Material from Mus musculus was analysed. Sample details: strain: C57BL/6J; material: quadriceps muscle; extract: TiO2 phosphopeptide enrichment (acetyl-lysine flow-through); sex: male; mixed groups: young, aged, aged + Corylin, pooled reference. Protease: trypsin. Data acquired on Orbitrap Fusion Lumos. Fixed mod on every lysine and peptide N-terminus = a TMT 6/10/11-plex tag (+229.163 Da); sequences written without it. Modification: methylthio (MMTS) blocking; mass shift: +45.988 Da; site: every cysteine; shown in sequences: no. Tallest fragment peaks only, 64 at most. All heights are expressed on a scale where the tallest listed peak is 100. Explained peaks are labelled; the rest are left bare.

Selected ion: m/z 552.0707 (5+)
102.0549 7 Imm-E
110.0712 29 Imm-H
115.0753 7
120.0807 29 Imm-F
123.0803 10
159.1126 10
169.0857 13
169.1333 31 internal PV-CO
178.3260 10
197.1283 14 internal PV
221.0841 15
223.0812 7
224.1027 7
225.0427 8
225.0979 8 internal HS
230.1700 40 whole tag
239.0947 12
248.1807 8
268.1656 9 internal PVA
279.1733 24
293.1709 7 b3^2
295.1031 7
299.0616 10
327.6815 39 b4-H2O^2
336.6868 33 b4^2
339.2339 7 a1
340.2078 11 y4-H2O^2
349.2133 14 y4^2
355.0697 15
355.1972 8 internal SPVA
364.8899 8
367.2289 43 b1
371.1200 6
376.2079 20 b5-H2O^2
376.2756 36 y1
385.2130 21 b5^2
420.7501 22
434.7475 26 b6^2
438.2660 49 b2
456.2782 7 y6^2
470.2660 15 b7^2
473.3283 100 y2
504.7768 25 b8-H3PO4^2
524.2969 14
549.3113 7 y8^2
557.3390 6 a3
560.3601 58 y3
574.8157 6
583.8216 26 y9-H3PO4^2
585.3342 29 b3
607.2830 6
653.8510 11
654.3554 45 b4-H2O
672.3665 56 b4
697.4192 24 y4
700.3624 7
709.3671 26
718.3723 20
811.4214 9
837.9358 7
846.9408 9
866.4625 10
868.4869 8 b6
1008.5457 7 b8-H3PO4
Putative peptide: HAFSPVAS[Phospho]VESAS[Phospho]GETLHSPK (prob. 80%) / HAFSPVAS[Phospho]VES[Phospho]ASGETLHSPK (prob. 15%)
Protein match: Alpha-2-HS-glycoprotein (Ahsg, P29699)
Location: 302-322
Protein's organism: Mus musculus